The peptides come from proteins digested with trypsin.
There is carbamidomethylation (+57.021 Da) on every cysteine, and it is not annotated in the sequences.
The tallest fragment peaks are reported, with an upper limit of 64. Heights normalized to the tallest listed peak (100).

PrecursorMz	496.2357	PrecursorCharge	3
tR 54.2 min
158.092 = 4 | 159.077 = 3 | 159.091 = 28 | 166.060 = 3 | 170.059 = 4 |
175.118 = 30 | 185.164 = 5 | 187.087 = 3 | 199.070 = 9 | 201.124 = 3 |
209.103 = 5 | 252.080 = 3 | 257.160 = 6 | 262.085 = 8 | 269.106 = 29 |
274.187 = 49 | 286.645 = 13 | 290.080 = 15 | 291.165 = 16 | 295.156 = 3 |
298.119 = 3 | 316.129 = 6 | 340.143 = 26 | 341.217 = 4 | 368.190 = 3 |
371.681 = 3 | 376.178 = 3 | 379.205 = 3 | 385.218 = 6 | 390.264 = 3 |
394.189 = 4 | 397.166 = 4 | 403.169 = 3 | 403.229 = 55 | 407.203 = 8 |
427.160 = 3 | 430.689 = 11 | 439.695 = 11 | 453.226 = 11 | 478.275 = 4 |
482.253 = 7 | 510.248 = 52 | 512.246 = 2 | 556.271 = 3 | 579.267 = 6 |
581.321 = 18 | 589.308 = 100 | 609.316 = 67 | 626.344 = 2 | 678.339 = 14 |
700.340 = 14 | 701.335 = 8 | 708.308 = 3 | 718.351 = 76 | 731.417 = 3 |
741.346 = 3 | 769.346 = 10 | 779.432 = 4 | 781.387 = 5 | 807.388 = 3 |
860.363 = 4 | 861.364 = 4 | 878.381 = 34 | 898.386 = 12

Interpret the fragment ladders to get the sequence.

For precursor m/z 496.2357 and charge 3+: neutral mass 1485.685 Da.

y ladder (C-terminus first), start = water + proton (19.018):
y1 175.118: +156.100 = R
y2 274.187: +99.069 = V
y3 403.229: +129.042 = E
y4 589.308: +186.079 = W
y5 718.351: +129.043 = E
y6 878.381: +160.030 = C(+57.02)
MH+ minus the last y ion: 608.31 = residues left unassigned

The b series is read from the N-terminus and starts from a proton (1.007):
b2 269.106: +268.099 = a gap that could be H + M
b3 340.143: +71.037 = A
b4 453.226: +113.083 = L/I
b5 510.248: +57.022 = G
b6 609.316: +99.068 = V
b7 769.346: +160.030 = C(+57.02)
b8 898.386: +129.040 = E

From these steps alone: {268.099}ALGVCEWEVR. Mass does not tell L from I, so L stands for either.

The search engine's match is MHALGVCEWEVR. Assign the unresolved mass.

MH weighs 268.099, for the gap of 268.099.
Calculated mass 1485.686 Da; observed 1485.685 Da.

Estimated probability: 99%
Marked peaks: 175.118 = y1 | 274.187 = y2 | 403.229 = y3 | 589.308 = y4 | 295.156 = y4^2 | 718.351 = y5 | 878.381 = y6 | 439.695 = y6^2 | 269.106 = b2 | 340.143 = b3 | 453.226 = b4 | 510.248 = b5 | 609.316 = b6 | 769.346 = b7 | 898.386 = b8 | 158.092 = y1-NH3 | 257.160 = y2-NH3 | 385.218 = y3-H2O | 286.645 = y4-NH3^2 | 700.340 = y5-H2O | 860.363 = y6-H2O | 430.689 = y6-H2O^2 | 482.253 = a5 | 581.321 = a6 | 209.103 = int. HA | 262.085 = int. CE-CO | 290.080 = int. CE | 298.119 = int. EW-H2O | 316.129 = int. EW | 341.217 = int. ALGV | 379.205 = int. HALG | 159.091 = imm W